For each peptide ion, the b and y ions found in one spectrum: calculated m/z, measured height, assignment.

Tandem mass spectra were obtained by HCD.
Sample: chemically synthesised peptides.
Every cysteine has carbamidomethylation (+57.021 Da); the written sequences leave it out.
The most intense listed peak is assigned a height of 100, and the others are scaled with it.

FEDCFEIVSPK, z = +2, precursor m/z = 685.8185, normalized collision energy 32
147.113 → 21 "y1"
244.166 → 72 "y2"
277.118 → 67 "b2"
331.198 → 94 "y3"
392.145 → 39 "b3"
430.266 → 27 "y4"
543.350 → 29 "y5"
552.176 → 20 "b4"
672.393 → 56 "y6"
819.461 → 55 "y7"
979.492 → 42 "y8"
1094.519 → 100 "y9"
1223.561 → 24 "y10"

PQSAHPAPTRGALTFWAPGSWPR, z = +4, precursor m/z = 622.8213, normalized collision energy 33
175.119 → 2 "y1"
226.119 → 8 "b2"
261.127 → 4 "b5++"
272.172 → 5 "y2"
309.653 → 3 "b6++"
313.151 → 3 "b3"
345.172 → 7 "b7++"
350.182 → 68 "y6++"
384.188 → 6 "b4"
385.701 → 4 "y7++"
428.898 → 1 "b13+++"
458.251 → 4 "y3"
462.581 → 3 "b14+++"
511.604 → 1 "b15+++"
521.247 → 27 "b5"
534.616 → 2 "y14+++"
545.283 → 9 "y4"
573.630 → 2 "b16+++"
586.302 → 3 "b12++"
602.305 → 29 "y5"
618.299 → 2 "b6"
642.844 → 6 "b13++"
689.337 → 3 "b7"
693.368 → 22 "b14++"
699.357 → 100 "y6"
702.366 → 2 "y19+++"
766.902 → 41 "b15++"
770.394 → 17 "y7"
797.742 → 1 "y22+++"
801.420 → 4 "y14++"
859.942 → 11 "b16++"
895.460 → 11 "b17++"
900.471 → 22 "y16++"
935.989 → 2 "y17++"
956.474 → 5 "y8"
984.516 → 11 "y18++"

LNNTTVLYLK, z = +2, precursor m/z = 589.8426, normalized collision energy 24
147.113 → 13 "y1"
228.134 → 71 "b2"
260.197 → 17 "y2"
342.177 → 14 "b3"
419.258 → 1 "y7++"
423.260 → 22 "y3"
443.225 → 10 "b4"
476.279 → 4 "y8++"
533.301 → 14 "y9++"
536.344 → 20 "y4"
544.273 → 2 "b5"
635.413 → 20 "y5"
643.341 → 3 "b6"
736.460 → 51 "y6"
756.425 → 2 "b7"
837.508 → 39 "y7"
919.488 → 3 "b8"
951.551 → 100 "y8"
1032.572 → 2 "b9"
1065.594 → 28 "y9"

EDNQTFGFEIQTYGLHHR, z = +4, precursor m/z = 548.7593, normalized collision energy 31
175.119 → 44 "y1"
225.122 → 19 "y3++"
245.077 → 9 "b2"
281.664 → 3 "y4++"
310.175 → 27 "y5++"
312.178 → 60 "y2"
359.120 → 11 "b3"
375.537 → 9 "y9+++"
391.706 → 31 "y6++"
442.230 → 72 "y7++"
449.237 → 50 "y3"
487.178 → 18 "b4"
506.260 → 72 "y8++"
562.321 → 15 "y4"
562.802 → 100 "y9++"
588.226 → 49 "b5"
619.342 → 82 "y5"
627.323 → 62 "y10++"
700.857 → 18 "y11++"
729.368 → 68 "y12++"
735.294 → 5 "b6"
782.406 → 52 "y6"
792.316 → 23 "b7"
802.902 → 12 "y13++"
853.426 → 4 "y14++"
883.453 → 77 "y7"
939.384 → 8 "b8"
1011.512 → 27 "y8"
1068.427 → 13 "b9"
1124.596 → 6 "y9"

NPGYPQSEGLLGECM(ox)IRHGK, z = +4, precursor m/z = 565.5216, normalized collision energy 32
147.113 → 3 "y1"
204.131 → 8 "y5+++"
204.134 → 8 "y2"
212.103 → 11 "b2"
269.124 → 10 "b3"
341.193 → 7 "y3"
406.202 → 8 "y10+++"
432.188 → 32 "b4"
459.226 → 7 "y7++"
497.294 → 9 "y4"
523.747 → 9 "y8++"
529.241 → 6 "b5"
552.258 → 100 "y9++"
608.800 → 76 "y10++"
609.966 → 2 "y16+++"
610.378 → 2 "y5"
657.299 → 18 "b6"
665.342 → 9 "y11++"
693.853 → 55 "y12++"
744.331 → 7 "b7"
757.414 → 2 "y6"
758.374 → 8 "y13++"
801.890 → 17 "y14++"
873.374 → 3 "b8"
917.444 → 4 "y7"
930.395 → 18 "b9"
1043.479 → 8 "b10"
1046.487 → 2 "y8"
1103.508 → 6 "y9"
1216.593 → 1 "y10"

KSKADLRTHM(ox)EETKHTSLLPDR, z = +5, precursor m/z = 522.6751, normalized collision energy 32
175.119 → 40 "y1"
194.103 → 15 "y3++"
216.134 → 7 "b2"
250.645 → 3 "y4++"
290.146 → 5 "y2"
344.229 → 1 "b3"
387.199 → 100 "y3"
401.227 → 1 "y7++"
438.559 → 2 "b11+++"
469.756 → 6 "y8++"
481.573 → 3 "b12+++"
500.283 → 28 "y4"
524.928 → 5 "y13+++"
530.293 → 32 "b5"
613.367 → 12 "y5"
657.335 → 4 "b11++"
666.334 → 5 "b17+++"
700.399 → 14 "y6"
704.029 → 4 "b18+++"
713.370 → 4 "y12++"
756.046 → 4 "y19+++"
801.446 → 7 "y7"

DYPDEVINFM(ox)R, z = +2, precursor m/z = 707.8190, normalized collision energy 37
175.119 → 63 "y1"
279.098 → 11 "b2"
322.154 → 8 "y2"
376.150 → 3 "b3"
469.223 → 17 "y3"
568.774 → 15 "y9++"
583.266 → 77 "y4"
620.220 → 4 "b5"
696.350 → 100 "y5"
795.418 → 40 "y6"
924.461 → 41 "y7"
1039.488 → 61 "y8"
1136.541 → 19 "y9"

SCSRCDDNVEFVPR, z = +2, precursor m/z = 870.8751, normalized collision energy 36
175.119 → 58 "y1"
248.070 → 14 "b2"
272.172 → 100 "y2"
518.309 → 46 "y4"
766.261 → 42 "b6"
860.462 → 56 "y7"
881.288 → 73 "b7"
975.489 → 33 "y8"
1223.442 → 25 "b10"
1250.547 → 21 "y10"

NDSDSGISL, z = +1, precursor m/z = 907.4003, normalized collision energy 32
132.102 → 3 "y1"
219.134 → 32 "y2"
230.077 → 100 "b2"
317.109 → 34 "b3"
332.218 → 4 "y3"
432.136 → 59 "b4"
476.271 → 6 "y5"
519.168 → 36 "b5"
576.190 → 98 "b6"
689.274 → 34 "b7"
776.306 → 11 "b8"

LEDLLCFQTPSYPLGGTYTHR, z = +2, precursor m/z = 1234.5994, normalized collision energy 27
175.119 → 13 "y1"
358.161 → 12 "b3"
413.226 → 13 "y3"
471.245 → 12 "b4"
584.329 → 14 "b5"
791.379 → 14 "y7"
942.939 → 19 "y16++"
1001.516 → 57 "y9"
1056.023 → 10 "y18++"
1120.534 → 25 "b9"
1348.664 → 100 "y12"
1449.712 → 36 "y13"
1577.771 → 19 "y14"
1884.870 → 17 "y16"